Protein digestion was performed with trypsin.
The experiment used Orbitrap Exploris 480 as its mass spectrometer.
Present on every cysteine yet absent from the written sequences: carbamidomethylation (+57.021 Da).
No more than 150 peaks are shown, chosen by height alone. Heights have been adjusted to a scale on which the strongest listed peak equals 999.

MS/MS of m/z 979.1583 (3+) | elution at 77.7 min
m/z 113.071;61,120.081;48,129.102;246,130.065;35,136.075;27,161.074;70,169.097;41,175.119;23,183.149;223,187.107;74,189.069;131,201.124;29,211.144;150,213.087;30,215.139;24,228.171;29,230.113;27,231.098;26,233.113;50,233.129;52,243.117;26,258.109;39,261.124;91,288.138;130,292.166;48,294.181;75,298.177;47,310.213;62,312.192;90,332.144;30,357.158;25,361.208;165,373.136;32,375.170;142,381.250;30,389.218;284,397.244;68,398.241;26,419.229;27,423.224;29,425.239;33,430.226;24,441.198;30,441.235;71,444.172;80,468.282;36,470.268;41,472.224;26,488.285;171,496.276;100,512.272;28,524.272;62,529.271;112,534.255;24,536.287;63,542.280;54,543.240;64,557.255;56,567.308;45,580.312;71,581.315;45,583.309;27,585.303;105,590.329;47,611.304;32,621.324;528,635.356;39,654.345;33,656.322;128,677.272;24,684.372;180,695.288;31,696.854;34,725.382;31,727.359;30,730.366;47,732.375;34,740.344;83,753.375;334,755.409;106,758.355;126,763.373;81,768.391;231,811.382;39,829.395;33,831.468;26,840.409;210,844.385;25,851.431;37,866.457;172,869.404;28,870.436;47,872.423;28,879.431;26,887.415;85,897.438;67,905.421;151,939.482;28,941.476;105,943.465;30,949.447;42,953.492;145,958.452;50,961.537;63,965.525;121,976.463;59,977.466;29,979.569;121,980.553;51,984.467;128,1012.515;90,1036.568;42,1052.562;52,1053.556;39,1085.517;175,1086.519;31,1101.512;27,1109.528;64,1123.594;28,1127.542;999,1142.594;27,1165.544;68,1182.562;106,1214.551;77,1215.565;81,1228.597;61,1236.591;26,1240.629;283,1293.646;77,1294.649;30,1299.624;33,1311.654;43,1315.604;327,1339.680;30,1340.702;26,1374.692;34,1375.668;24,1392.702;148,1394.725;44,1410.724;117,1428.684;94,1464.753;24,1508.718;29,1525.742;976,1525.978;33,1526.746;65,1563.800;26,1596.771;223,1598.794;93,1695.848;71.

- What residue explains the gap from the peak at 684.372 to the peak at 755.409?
  The spacing comes out at 71.037. That corresponds to alanine (A), residue mass 71.037.

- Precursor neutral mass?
  With 1.00728 as the proton mass, (m/z − 1.00728) × 3 = 2934.453 Da.

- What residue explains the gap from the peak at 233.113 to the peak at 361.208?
  Observed difference: 128.095. Matching residue: lysine (K). Residue mass: 128.095.

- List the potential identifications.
  - GMVSPLVADAADIVAPITETSEFPYKVD (0.99)

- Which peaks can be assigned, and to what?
  y2 +VD (233.113) | y3 +K (361.208) | y4 +Y (524.272) | y5 +P (621.324) | y6 +F (768.391) | y7 +E (897.438) | y8 +S (984.467) | y9 +T (1085.517) | y10 +E (1214.551) | y11 +T (1315.604) | y12 +I (1428.684) | y13 +P (1525.742) | y13++ (763.373) | y14 +A (1596.771) | y15 +V (1695.848) | b2 +GM (189.069) | b3 +V (288.138) | b4 +S (375.170) | b5 +P (472.224) | b6 +L (585.303) | b7 +V (684.372) | b8 +A (755.409) | b9 +D (870.436) | b10 +A (941.476) | b11 +A (1012.515) | b12 +D (1127.542) | b13 +I (1240.629) | b14 +V (1339.680) | b15 +A (1410.724) | y7-H2O (879.431) | y9-H2O++ (534.255) | y13-NH3 (1508.718) | b4-H2O (357.158) | b12-H2O (1109.528) | a2 (161.074) | AP internal (169.097) | PL-CO internal (183.149) | VS internal (187.107) | PL internal (211.144) | TE-H2O internal (213.087) | IT internal (215.139) | KV internal (228.171) | TE internal (231.098) | PY-CO internal (233.129) | ADA internal (258.109) | PY internal (261.124) | YK internal (292.166) | PIT-H2O internal (294.181) | SPL internal (298.177) | PLV internal (310.213) | PIT internal (312.192) | TET internal (332.144) | DAAD internal (373.136) | PLVA internal (381.250) | PYK internal (389.218) | VSPL internal (397.244) | PITE internal (441.235) | PYKV internal (488.285) | PLVAD internal (496.276) | FPYK internal (536.287) | PITET internal (542.280) | immonium F (120.081) | immonium Y (136.075) | y9 iso1 (1086.519) | y10 iso1 (1215.565) | y13 iso1 (1526.746)

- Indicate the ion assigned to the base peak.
  At m/z 1127.542 the ion is b12, which denotes the first 12 residues (GMVSPLVADAAD), charge 1+.

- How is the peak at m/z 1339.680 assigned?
  The identity of the m/z 1339.680 peak is b14: the first 14 residues (GMVSPLVADAADIV), charge 1+.

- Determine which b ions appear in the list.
  b2, b3, b4, b5, b6, b7, b8, b9, b10, b11, b12, b13, b14 and b15.